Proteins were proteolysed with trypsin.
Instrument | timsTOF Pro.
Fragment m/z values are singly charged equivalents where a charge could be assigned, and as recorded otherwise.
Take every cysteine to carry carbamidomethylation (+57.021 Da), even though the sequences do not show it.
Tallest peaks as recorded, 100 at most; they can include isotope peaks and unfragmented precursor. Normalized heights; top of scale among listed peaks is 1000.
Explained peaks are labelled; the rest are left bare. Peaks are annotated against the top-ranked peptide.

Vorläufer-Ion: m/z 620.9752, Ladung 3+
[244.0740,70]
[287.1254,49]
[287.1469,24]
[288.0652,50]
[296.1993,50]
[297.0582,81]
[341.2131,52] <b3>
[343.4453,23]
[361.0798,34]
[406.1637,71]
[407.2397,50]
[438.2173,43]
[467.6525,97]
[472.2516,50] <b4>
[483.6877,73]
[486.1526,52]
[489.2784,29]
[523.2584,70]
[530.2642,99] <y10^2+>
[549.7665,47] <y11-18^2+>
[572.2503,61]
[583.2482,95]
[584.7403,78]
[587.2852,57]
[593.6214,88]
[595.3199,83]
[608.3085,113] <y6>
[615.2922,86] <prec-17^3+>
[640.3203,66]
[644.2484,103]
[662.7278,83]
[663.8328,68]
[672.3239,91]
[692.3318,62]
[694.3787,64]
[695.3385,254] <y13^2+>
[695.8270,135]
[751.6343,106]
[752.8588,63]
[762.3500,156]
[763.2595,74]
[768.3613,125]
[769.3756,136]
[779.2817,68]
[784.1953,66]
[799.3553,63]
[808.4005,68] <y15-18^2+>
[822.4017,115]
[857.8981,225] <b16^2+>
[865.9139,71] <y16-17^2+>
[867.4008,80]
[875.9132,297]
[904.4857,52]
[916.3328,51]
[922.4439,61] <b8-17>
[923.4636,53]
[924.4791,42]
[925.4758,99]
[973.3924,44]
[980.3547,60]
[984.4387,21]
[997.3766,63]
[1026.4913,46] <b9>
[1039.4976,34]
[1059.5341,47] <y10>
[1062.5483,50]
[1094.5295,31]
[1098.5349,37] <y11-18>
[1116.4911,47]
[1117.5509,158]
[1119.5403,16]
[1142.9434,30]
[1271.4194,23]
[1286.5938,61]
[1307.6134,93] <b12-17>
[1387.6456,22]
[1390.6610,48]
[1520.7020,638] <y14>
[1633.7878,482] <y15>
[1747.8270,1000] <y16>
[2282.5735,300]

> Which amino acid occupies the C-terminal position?
Lysine [K].

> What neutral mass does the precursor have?
The value is 1859.904 Da, the product of (m/z − 1.00728) and 3.

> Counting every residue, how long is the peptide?
Peptide length = 17 residues.

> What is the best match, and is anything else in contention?
INIMCIGHSLNAMSATK (confident, 99%)

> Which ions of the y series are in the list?
y6, y10, y13, y14, y15 and y16.

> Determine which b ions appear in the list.
b3, b4, b9 and b16.

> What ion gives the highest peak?
Peak m/z 1747.8270 -> y16: the last 16 residues (NIMCIGHSLNAMSATK), charge 1+.

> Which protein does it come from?
1700074P13Rik protein (Prss59, Q9D9G7), residues 186 to 202.